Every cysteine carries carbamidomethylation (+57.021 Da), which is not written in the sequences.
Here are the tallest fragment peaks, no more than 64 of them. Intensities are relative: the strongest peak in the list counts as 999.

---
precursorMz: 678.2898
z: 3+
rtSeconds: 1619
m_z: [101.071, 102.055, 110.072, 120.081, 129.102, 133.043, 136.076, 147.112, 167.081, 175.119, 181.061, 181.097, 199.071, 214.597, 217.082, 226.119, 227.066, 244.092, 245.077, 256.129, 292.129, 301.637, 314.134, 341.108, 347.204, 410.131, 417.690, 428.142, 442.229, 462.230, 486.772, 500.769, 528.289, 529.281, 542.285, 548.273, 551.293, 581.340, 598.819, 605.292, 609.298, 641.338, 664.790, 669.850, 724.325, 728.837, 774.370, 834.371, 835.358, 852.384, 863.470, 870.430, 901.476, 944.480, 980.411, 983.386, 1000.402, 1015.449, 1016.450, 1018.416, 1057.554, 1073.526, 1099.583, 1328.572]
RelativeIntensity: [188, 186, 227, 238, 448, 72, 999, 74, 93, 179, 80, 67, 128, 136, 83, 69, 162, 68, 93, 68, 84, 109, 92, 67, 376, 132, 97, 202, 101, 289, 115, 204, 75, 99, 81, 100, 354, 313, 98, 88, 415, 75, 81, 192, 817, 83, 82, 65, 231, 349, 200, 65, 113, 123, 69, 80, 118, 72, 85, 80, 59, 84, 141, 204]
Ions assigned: 101.071 (imm(Q)); 102.055 (a1); 120.081 (imm(F)); 136.076 (imm(Y)); 175.119 (y1); 217.082 (a2); 227.066 (b2-H2O); 244.092 (internal QD); 245.077 (b2); 292.129 (internal YQ); 314.134 (internal PSE); 341.108 (b3-H2O); 347.204 (y3); 417.690 (y7-H2O++); 428.142 (b4-H2O); 442.229 (internal KPSE); 462.230 (y4); 609.298 (y5); 664.790 (y11++); 724.325 (y6); 728.837 (y12++); 834.371 (y7-H2O); 835.358 (y7-NH3); 852.384 (y7); 1000.402 (b9-H2O); 1015.449 (y8); 1016.450 (y8 13C); 1018.416 (b9); 1328.572 (y11)
Likeliest peptide: EDNSMKPSEYQDFDATR 99%
Elemental formula: C84H125N23O34S; Calculated mass: 2031.8480 Da; Bonds covered: 10 of 16

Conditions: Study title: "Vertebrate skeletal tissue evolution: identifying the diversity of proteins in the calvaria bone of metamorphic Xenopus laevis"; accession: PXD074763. The material is from Xenopus laevis. Recorded for this sample: material: calvaria bone (frontoparietal); time: stage NF60 (metamorphic tadpole). Proteolytic enzyme: trypsin. Instrument: Q Exactive HF-X, HCD.